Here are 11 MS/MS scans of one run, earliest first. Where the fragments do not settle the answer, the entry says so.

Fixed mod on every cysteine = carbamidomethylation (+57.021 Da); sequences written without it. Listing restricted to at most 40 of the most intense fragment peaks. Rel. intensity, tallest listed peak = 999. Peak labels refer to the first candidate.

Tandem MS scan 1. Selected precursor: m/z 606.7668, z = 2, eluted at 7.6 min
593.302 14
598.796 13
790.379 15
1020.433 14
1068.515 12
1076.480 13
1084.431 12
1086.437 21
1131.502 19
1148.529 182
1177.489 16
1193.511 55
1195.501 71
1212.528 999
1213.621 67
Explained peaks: y5 593.302 | y9 1084.431 | y7-CH4SO 790.379 | y9-CH4SO 1020.433 | precursor 1212.528
ID: KDDNM[Oxidation]EAFAR [60%]
Observed mass: 1211.519 Da

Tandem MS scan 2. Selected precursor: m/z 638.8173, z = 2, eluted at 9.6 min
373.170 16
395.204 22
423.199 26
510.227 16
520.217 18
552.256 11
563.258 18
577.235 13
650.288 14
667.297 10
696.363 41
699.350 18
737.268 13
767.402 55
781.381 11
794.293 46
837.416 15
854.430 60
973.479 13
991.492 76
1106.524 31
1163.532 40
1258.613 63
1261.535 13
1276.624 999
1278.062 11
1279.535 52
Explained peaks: y3 395.204 | y6 696.363 | y7 767.402 | y8 854.430 | y9 991.492 | y10 1106.524 | y11 1163.532 | b4 423.199 | b5 510.227 | b8 781.381 | y8-NH3 837.416 | y9-H2O 973.479 | b6-H2O 563.258 | b7-H2O 650.288 | precursor 1276.624
ID: LGDHSASITYGR [99%]
Formula: C54H85N17O19
Mass error: -0.6 ppm
Backbone bonds with an ion: 8 of 11
Protein: Tryptophan synthase beta chain (trpB, B2UM74)
Taxon: Akkermansia muciniphila
Observed mass: 1275.620 Da

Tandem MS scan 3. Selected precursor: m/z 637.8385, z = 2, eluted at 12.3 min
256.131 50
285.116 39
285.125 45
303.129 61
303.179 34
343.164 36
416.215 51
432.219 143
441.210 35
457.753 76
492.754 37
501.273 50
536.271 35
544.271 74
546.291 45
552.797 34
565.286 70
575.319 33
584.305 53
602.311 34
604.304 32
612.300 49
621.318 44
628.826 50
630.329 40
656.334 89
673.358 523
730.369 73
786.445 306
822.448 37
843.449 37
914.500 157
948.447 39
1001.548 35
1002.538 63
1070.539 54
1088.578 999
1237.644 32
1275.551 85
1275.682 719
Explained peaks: y2 303.179 | y3 432.219 | y5 673.358 | y6 786.445 | y7 914.500 | y7++ 457.753 | y8 1001.548 | y8++ 501.273 | y9 1088.578 | b6 602.311 | b7 730.369 | b8 843.449 | y5-NH3 656.334 | y8-NH3++ 492.754 | y9-H2O 1070.539 | y9-NH3++ 536.271 | b3-H2O 256.131 | b4-H2O 343.164 | b6-H2O 584.305 | precursor-H2O++ 628.826 | internal-SSQ-H2O 285.116 | internal-SSQ 303.129 | internal-SSQL 416.215
ID: SVSSQLQLEQR [99%]
Formula: C52H91N17O20
Mass error: -0.1 ppm
Backbone bonds with an ion: 8 of 10
Protein: DNA 3'-5' helicase (Amuc_1561, B2ULJ5)
Taxon: Akkermansia muciniphila
Observed mass: 1273.662 Da

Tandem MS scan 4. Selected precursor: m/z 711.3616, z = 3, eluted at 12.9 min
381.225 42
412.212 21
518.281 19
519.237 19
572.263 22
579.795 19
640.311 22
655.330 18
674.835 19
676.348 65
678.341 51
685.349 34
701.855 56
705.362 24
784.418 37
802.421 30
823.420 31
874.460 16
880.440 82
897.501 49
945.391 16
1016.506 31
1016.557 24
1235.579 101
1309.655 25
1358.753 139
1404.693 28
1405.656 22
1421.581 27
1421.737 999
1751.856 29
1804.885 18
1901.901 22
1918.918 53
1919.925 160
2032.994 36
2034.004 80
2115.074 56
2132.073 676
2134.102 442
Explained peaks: y3 381.225 | y4 518.281 | y6 676.348 | y7 823.420 | y7++ 412.212 | y8 880.440 | y11 1235.579 | y12++ 674.835 | y17 1919.925 | y18 2032.994 | y18+++ 678.341 | b6 685.349 | b7 784.418 | b8 897.501 | b12 1309.655 | b12++ 655.330 | b16 1751.856 | y17-H2O 1901.901 | precursor-H2O+++ 705.362 | precursor 2132.073 | y18 iso1 2034.004
ID: VLNDDKVLPEEGFGTHPHK [99%]
Formula: C95H146N26O30
Mass error: -3.2 ppm
Backbone bonds with an ion: 10 of 18
Protein: Pirin domain protein (Amuc_1827, B2UN34)
Taxon: Akkermansia muciniphila
Observed mass: 2131.063 Da

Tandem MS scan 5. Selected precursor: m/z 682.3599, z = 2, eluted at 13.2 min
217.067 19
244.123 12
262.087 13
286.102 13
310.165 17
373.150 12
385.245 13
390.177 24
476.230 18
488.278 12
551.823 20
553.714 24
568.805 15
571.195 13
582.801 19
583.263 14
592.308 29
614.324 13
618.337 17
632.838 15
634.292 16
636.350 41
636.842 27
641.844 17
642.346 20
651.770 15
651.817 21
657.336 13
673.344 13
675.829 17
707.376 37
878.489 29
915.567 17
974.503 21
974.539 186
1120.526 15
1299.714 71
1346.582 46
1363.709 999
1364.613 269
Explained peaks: y5 636.350 | y6 707.376 | y9 974.539 | y10++ 551.823 | b2 262.087 | b3 390.177 | b6 657.336 | b3-NH3 373.150 | precursor-H2O++ 673.344 | precursor 1363.709
ID: M[Oxidation]NKPGLAALNYR [90%]
Formula: C59H98N18O17S
Mass error: -1.9 ppm
Backbone bonds with an ion: 4 of 11
Protein: TPR repeat-containing protein (Amuc_1776, B2UMN8)
Taxon: Akkermansia muciniphila
Observed mass: 1362.705 Da

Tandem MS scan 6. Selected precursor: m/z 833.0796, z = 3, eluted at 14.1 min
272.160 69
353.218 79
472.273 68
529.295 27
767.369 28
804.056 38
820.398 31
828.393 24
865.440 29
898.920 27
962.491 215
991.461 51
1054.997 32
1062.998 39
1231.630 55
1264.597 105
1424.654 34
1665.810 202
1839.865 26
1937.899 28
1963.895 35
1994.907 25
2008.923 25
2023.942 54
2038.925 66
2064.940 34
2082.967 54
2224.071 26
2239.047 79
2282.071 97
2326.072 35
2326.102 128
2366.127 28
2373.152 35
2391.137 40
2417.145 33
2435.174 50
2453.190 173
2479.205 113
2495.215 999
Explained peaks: y7 767.369 | b3 272.160 | b5 472.273 | b6 529.295 | y20-NH3 2008.923 | y21-H2O++ 1054.997 | b4-H2O 353.218
ID: AVTVTGQAAHTVDPSTPPAGEAYTR [60%]
Observed mass: 2496.217 Da

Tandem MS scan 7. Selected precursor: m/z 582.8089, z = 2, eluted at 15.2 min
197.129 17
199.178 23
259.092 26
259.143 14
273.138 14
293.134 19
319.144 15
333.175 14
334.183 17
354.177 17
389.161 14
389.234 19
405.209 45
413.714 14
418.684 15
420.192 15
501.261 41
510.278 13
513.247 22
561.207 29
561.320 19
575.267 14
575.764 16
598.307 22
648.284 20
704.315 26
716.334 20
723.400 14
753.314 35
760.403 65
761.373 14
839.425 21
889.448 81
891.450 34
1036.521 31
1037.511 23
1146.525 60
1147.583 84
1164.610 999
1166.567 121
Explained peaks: y3 389.234 | y6 760.403 | y7 889.448 | y8 1036.521 | b3 405.209 | b2-NH3 259.143 | b4-NH3 501.261 | precursor 1164.610
ID: KFELEELEK [90%]
Formula: C53H85N11O18
Mass error: -3.6 ppm
Backbone bonds with an ion: 4 of 8
Protein: Integrase family protein (Amuc_1378, B2UKS9)
Taxon: Akkermansia muciniphila
Observed mass: 1163.603 Da

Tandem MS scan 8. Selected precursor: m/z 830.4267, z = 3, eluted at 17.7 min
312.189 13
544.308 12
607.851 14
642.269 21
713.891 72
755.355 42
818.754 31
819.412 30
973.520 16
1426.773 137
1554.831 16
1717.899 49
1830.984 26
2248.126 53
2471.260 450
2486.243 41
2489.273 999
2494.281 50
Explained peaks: y11++ 607.851 | y13 1426.773 | y13++ 713.891 | y14 1554.831 | y15 1717.899 | y16 1830.984 | y20 2248.126 | b6-NH3 642.269 | b7-NH3 755.355 | precursor 2489.273
ID: QLTDSNIYQPDKPLEITVATDK [90%]
Formula: C109H177N27O39
Mass error: -4.6 ppm
Backbone bonds with an ion: 6 of 21
Protein: Chaperone protein HtpG (htpG, B2UP42)
Taxon: Akkermansia muciniphila
Observed mass: 2488.258 Da

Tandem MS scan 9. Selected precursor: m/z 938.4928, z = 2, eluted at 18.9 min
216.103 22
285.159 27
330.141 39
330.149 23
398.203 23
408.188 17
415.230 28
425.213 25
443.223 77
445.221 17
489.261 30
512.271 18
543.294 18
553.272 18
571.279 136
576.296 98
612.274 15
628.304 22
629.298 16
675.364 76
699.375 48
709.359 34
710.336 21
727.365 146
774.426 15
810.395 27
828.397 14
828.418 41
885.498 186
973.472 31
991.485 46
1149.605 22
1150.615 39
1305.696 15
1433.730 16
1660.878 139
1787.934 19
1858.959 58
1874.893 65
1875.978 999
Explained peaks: y4 489.261 | y5 576.296 | y6 675.364 | y8 885.498 | y10 1149.605 | y12 1305.696 | y16 1660.878 | b4 330.141 | b5 443.223 | b6 571.279 | b7 628.304 | b8 727.365 | b9 828.418 | b10 991.485 | b5-H2O 425.213 | b6-H2O 553.272 | b8-H2O 709.359 | b8-NH3 710.336 | b10-H2O 973.472 | a5 415.230 | a8 699.375 | precursor 1875.978 | internal-PIVSD 512.271
ID: SQGGIQGVTYPIVSDINK [99%]
Formula: C82H134N22O28
Mass error: -1.5 ppm
Backbone bonds with an ion: 11 of 17
Protein: Alkyl hydroperoxide reductase/ Thiol specific antioxidant/ Mal allergen (Amuc_1321, B2UKM2)
Taxon: Akkermansia muciniphila
Observed mass: 1874.971 Da

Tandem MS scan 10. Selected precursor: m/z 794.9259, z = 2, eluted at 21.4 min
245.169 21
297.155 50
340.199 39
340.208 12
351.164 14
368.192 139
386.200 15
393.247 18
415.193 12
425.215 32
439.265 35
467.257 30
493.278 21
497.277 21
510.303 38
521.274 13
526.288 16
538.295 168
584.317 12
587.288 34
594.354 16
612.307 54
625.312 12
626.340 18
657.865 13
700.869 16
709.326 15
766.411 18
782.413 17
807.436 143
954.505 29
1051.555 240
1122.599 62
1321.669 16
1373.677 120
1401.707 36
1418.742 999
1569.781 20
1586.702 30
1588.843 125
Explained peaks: y3 393.247 | y7 807.436 | y8 954.505 | y9 1051.555 | y9++ 526.288 | y10 1122.599 | y12 1321.669 | y13 1418.742 | y14++ 766.411 | b5 467.257 | b6 538.295 | b8 782.413 | y13-NH3 1401.707 | b6-NH3 521.274 | a5 439.265 | a6 510.303 | precursor 1588.843 | internal-PAQ 297.155 | internal-PAQA 368.192 | internal-PGPY 415.193 | internal-PAQAPF 612.307
ID: GIPAQAPFPGPYFVK [99%]
Formula: C79H113N17O18
Mass error: -4.8 ppm
Backbone bonds with an ion: 8 of 14
Protein: ATP-grasp domain-containing protein (Amuc_0730, B2UQ32)
Taxon: Akkermansia muciniphila
Observed mass: 1587.837 Da

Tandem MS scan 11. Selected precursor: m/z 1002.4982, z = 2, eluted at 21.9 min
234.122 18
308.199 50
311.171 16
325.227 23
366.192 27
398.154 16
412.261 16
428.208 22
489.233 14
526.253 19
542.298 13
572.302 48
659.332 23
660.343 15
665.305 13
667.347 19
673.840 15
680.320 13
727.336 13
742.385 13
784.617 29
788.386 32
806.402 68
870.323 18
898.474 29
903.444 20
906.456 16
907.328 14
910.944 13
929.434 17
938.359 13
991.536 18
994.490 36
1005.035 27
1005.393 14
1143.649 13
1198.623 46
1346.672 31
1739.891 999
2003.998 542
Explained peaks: y12 1198.623 | y17 1739.891 | b5 572.302 | b6 659.332 | b7 806.402 | b8 903.444 | b7-H2O 788.386 | precursor 2003.998
ID: TYPPLSFPTPEEAVTAAGR [90%]
Formula: C91H138N22O29
Mass error: -9.1 ppm
Backbone bonds with an ion: 5 of 18
Protein: Uncharacterized protein (Amuc_1731, B2UMJ3)
Taxon: Akkermansia muciniphila
Observed mass: 2002.982 Da

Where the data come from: The biological source of the sample is Akkermansia muciniphila ATCC BAA-835. Experimental condition: strain: ATCC BAA-835; treatment: monoculture; medium: BHI base medium; material: cell pellet; time: 24 h. Digestion was done with trypsin. MS/MS acquired on timsTOF Pro.